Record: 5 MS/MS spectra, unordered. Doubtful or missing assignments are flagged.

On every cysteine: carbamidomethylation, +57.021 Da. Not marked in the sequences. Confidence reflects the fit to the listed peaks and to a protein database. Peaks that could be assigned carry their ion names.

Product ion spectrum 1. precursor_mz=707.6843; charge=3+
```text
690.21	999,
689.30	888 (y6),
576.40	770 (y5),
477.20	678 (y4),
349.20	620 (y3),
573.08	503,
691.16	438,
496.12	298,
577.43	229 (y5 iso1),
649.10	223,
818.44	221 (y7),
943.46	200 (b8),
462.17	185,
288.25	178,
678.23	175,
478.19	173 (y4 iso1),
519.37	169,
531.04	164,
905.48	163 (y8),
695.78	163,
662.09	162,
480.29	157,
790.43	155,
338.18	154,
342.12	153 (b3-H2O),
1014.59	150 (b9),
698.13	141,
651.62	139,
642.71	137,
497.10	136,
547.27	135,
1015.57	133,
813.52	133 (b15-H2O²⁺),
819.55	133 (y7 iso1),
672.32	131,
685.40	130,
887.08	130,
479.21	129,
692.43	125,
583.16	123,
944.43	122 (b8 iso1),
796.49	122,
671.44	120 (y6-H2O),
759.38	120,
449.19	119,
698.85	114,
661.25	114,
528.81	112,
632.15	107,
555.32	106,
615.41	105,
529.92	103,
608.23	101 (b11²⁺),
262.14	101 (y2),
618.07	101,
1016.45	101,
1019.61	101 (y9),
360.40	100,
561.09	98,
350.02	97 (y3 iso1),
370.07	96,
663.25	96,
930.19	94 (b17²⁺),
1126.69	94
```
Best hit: TEELNKEVASNSELVQSSR at M+1 (90%)
PTMs: none
Elemental formula: C86H146N26O36
Cleavages seen: 10 of 18
Neutral mass: 2120.031 Da (M+1 peak)

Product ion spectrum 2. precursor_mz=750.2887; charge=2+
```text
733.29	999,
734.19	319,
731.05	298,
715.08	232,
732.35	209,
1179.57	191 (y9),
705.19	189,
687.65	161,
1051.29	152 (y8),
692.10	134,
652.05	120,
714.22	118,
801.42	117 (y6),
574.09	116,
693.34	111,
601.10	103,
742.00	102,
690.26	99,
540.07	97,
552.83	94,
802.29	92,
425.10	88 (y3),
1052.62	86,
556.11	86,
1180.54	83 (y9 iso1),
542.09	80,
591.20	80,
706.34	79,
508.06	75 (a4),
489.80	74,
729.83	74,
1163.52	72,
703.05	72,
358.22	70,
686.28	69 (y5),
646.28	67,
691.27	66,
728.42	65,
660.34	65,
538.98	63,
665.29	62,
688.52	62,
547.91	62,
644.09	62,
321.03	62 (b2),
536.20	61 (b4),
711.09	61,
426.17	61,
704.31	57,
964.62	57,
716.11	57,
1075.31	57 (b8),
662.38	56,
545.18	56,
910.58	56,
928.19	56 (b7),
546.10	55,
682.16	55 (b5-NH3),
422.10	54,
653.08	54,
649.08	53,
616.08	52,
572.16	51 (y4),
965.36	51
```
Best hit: CCQSYDNFSYR (90%)
PTMs: only the fixed ones
Elemental formula: C62H86N18O22S2
Cleavages seen: 7 of 10
Species: Homo sapiens
Neutral mass: 1498.563 Da

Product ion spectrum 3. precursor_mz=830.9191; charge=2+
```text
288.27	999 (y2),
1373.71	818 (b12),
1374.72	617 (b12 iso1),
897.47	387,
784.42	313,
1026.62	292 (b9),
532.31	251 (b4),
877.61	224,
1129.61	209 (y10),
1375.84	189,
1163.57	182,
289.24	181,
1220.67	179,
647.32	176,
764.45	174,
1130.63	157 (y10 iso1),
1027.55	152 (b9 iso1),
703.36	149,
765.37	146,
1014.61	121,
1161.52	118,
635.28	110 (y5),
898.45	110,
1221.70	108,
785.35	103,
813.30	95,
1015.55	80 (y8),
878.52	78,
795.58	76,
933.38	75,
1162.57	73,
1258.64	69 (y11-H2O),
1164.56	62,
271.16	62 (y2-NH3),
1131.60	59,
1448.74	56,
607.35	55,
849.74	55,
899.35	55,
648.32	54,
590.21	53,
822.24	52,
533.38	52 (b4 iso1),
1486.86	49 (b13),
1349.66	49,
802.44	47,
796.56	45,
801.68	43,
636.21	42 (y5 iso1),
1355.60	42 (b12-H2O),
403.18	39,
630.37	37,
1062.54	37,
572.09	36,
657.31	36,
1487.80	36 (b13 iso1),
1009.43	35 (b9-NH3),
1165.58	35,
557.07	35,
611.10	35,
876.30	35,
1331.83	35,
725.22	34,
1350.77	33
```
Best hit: VWVM(+15.99)GGEHNIAYLR (80%); alternatively something else (20%)
Neutral mass: 1659.824 Da

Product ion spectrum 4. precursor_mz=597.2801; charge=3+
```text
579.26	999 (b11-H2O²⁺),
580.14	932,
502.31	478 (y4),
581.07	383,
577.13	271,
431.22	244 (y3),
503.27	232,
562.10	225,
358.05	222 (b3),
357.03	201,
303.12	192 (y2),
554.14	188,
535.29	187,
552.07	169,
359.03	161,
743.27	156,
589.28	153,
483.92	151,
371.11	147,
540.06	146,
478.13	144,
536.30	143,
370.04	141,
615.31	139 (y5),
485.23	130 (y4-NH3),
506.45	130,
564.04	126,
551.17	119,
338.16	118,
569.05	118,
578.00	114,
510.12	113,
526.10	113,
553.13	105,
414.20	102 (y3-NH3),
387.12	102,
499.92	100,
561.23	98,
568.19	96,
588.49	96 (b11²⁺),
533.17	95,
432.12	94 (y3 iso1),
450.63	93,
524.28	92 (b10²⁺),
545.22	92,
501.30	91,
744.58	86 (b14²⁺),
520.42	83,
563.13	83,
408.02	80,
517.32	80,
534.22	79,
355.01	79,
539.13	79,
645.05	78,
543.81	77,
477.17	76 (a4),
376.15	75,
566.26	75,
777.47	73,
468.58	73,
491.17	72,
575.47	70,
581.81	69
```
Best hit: NQDM(+15.99)SGQQAAQLAQQR (90%)
PTMs: oxidation on M4
Elemental formula: C69H116N26O28S
Cleavages seen: 6 of 15
Species: Homo sapiens
Neutral mass: 1788.818 Da

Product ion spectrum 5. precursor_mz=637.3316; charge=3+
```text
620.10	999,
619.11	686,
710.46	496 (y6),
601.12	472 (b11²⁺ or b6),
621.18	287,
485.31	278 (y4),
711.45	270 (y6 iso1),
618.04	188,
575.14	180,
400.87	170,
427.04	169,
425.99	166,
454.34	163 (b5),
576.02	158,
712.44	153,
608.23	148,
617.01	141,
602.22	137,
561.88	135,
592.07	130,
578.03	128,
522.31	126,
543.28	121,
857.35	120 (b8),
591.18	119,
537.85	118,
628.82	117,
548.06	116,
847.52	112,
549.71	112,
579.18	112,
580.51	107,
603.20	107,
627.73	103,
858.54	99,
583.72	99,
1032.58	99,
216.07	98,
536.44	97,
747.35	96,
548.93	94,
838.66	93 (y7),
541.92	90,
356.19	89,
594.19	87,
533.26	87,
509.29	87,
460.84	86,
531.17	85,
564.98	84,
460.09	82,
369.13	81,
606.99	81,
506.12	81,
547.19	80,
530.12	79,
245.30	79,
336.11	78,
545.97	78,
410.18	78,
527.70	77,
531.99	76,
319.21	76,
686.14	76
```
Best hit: LSGPVM(+15.99)QQSQQPQPLQK (90%)
PTMs: oxidation on M6
Elemental formula: C81H136N24O27S
Cleavages seen: 5 of 16
Species: Homo sapiens
Neutral mass: 1908.973 Da

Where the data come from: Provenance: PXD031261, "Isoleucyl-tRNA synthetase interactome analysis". Taxonomy: Homo sapiens. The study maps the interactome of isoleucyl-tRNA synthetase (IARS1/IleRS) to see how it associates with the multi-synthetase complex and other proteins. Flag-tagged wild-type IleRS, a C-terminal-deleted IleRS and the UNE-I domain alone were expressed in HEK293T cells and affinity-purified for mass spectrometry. Digestion: trypsin. MS instrument: Orbitrap Fusion Lumos. Expect fragment mass errors of up to 0.5 m/z.